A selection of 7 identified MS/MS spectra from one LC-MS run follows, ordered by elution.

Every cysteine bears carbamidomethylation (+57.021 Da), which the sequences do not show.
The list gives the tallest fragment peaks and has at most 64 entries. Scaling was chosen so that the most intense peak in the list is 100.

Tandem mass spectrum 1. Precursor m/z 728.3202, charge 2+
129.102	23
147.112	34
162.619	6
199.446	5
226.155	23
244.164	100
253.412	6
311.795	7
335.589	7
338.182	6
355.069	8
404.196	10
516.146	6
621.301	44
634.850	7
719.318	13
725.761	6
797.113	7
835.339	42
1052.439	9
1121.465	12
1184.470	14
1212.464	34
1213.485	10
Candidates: {"YRDSVPSSCCPK": "very likely, 90%"}
Precursor mass error: -1.6 ppm
Interpreted peaks: 147.112 y1, 244.164 y2, 404.196 y3, 835.339 y7, 621.301 b5, 1052.439 b9, 1212.464 b10, 129.102 y1-H2O, 226.155 y2-H2O, 1184.470 a10, 719.318 p-H2O(2+)

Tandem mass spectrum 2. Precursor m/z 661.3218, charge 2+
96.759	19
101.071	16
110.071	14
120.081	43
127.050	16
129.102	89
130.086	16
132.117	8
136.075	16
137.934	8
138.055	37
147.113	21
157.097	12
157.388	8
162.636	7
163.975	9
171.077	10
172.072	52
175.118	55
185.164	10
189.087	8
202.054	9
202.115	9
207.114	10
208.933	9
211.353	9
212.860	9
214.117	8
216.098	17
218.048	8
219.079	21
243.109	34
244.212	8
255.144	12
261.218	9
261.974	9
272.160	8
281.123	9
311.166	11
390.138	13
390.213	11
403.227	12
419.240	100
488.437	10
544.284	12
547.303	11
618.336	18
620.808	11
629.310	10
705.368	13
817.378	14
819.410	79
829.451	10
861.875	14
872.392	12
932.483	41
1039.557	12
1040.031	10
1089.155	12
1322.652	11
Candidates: {"GNAM[Oxidation]LNSAQPFR": "near certain, 99%"}
Precursor mass error: +3.5 ppm
Interpreted peaks: 175.118 y1, 419.240 y3, 547.303 y4, 618.336 y5, 705.368 y6, 819.410 y7, 172.072 b2, 243.109 b3, 219.079 internal-AM[Oxidation], 101.071 Q immonium, 120.081 F immonium

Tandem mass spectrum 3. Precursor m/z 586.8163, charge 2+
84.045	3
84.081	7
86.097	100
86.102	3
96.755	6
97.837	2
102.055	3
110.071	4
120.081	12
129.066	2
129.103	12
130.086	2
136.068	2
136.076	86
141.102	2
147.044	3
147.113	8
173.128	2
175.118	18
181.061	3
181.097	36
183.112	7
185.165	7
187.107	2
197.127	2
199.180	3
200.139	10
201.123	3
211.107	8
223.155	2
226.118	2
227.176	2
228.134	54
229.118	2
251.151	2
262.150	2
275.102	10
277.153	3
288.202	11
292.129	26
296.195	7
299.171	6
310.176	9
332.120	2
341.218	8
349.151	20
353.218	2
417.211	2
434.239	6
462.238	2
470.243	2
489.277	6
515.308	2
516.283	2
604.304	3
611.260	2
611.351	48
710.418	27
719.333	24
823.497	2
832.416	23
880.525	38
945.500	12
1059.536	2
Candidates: {"INILDDNLSR": "near certain, 99%"}
Precursor mass error: -1.4 ppm
Interpreted peaks: 175.118 y1, 262.150 y2, 489.277 y4, 604.304 y5, 719.333 y6, 832.416 y7, 945.500 y8, 1059.536 y9, 228.134 b2, 341.218 b3, 211.107 b2-NH3, 200.139 a2, 86.097 L/I immonium
Looks chimeric with: YQGIVPPELR, 2+, precursor 586.33. Ions: 288.202 y2, 292.129 b2, 349.151 b3, 462.238 b4, 611.351 y5, 710.418 y6, 823.497 y7, 880.525 y8

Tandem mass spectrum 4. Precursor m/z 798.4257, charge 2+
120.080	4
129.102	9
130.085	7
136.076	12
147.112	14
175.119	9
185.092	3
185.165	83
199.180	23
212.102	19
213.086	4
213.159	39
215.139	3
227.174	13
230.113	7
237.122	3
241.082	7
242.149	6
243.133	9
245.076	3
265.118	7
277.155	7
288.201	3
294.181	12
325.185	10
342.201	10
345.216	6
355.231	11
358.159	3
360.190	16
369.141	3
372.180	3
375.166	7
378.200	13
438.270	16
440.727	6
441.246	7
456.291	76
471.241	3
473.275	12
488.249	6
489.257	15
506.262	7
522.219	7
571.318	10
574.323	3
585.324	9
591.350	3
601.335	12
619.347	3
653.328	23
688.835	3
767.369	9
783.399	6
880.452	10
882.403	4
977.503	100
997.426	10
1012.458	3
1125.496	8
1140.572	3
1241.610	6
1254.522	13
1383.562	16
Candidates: {"LLQTYPPPDDPAIR": "near certain, 99%"}
Precursor mass error: +0.8 ppm
Interpreted peaks: 175.119 y1, 288.201 y2, 456.291 y4, 571.318 y5, 783.399 y7, 880.452 y8, 440.727 y8(2+), 977.503 y9, 489.257 y9(2+), 1241.610 y11, 227.174 b2, 355.231 b3, 619.347 b5, 1140.572 b10, 438.270 b4-H2O, 601.335 b5-H2O, 199.180 a2, 591.350 a5, 185.092 internal-PD-CO, 212.102 internal-QT-H2O, 213.086 internal-PD, 230.113 internal-QT, 237.122 internal-TY-CO, 242.149 internal-LQ, 265.118 internal-TY, 506.262 internal-LQTY, 522.219 internal-PPPDD, 136.076 Y immonium
Looks chimeric with: VIEEQDDNPDFFK, 2+, precursor 798.36. Ions: 147.112 y1, 213.159 b2, 294.181 y2, 342.201 b3, 441.246 y3, 471.241 b4, 653.328 y5, 767.369 y6, 882.403 y7, 997.426 y8, 1254.522 y10, 1383.562 y11

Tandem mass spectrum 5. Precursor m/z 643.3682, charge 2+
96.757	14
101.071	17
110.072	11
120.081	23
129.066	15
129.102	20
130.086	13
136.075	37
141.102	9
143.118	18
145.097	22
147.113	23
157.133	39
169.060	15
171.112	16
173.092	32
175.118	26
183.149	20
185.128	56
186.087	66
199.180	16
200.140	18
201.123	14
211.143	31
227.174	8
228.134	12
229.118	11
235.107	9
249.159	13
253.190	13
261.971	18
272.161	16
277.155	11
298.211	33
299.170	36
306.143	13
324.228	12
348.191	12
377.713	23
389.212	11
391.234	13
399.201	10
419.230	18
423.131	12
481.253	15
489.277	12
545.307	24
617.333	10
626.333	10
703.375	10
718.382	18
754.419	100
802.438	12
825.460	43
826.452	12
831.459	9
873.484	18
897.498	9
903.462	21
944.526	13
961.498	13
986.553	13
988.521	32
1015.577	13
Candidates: {"ALIYAPTGPLNR": "very likely, 90%"}
Precursor mass error: +2.2 ppm
Interpreted peaks: 175.118 y1, 754.419 y7, 377.713 y7(2+), 825.460 y8, 988.521 y9, 185.128 b2, 298.211 b3, 157.133 a2, 348.191 internal-IYA, 136.075 Y immonium

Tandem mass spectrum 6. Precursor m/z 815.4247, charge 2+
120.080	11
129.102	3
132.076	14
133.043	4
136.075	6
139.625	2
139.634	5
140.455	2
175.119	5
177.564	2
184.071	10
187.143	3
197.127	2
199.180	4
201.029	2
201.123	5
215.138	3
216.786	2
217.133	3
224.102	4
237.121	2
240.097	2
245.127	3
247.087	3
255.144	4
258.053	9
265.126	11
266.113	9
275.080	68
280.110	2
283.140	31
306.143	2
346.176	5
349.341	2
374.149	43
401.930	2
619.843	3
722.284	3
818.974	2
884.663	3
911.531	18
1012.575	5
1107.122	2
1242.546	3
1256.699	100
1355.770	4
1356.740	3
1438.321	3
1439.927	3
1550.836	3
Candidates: {"NCVPFTPVQVEAIR": "very likely, 90%"}
Precursor mass error: +0.2 ppm
Interpreted peaks: 175.119 y1, 911.531 y8, 1012.575 y9, 1256.699 y11, 1355.770 y12, 275.080 b2, 374.149 b3, 619.843 y11-H2O(2+), 258.053 b2-NH3, 247.087 a2, 197.127 internal-VP, 217.133 internal-PF-CO, 245.127 internal-PF, 346.176 internal-PFT, 120.080 F immonium, 133.043 C(cam) immonium

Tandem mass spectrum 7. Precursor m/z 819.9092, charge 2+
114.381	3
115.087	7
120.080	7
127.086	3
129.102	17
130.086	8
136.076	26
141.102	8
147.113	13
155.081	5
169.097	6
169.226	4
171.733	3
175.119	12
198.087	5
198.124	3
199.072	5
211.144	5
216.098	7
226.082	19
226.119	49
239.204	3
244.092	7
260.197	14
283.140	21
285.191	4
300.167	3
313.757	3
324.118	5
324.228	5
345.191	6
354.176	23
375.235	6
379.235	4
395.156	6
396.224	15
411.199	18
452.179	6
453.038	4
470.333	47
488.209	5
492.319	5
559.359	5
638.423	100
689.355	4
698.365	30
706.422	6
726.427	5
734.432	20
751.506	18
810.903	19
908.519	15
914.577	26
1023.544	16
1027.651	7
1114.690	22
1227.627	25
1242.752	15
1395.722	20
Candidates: {"QDPAGFDTTFALISR": "near certain, 99%"}
Precursor mass error: -0.7 ppm
Interpreted peaks: 175.119 y1, 375.235 y3, 559.359 y5, 706.422 y6, 908.519 y8, 1023.544 y9, 1227.627 y11, 1395.722 y13, 698.365 y13(2+), 244.092 b2, 689.355 y13-H2O(2+), 226.082 b2-H2O, 324.118 b3-NH3, 395.156 b4-NH3, 452.179 b5-NH3, 216.098 a2, 810.903 p-H2O(2+), 226.119 internal-PAG, 488.209 internal-PAGFD, 120.080 F immonium
Looks chimeric with: IGPQQSLYIPAPLLK, 2+, precursor 819.48. Ions: 147.113 y1, 260.197 y2, 396.224 b4, 470.333 y4, 638.423 y6, 751.506 y7, 1027.651 y9, 1114.690 y10

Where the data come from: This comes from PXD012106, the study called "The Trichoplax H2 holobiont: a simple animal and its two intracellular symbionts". The sample was taken from Trichoplax sp. H2. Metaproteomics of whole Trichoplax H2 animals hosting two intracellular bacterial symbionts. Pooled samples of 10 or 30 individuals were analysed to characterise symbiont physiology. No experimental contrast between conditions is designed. Sample details: material: whole animals. For digestion, trypsin was used. Spectra from Q Exactive, fragmentation method HCD.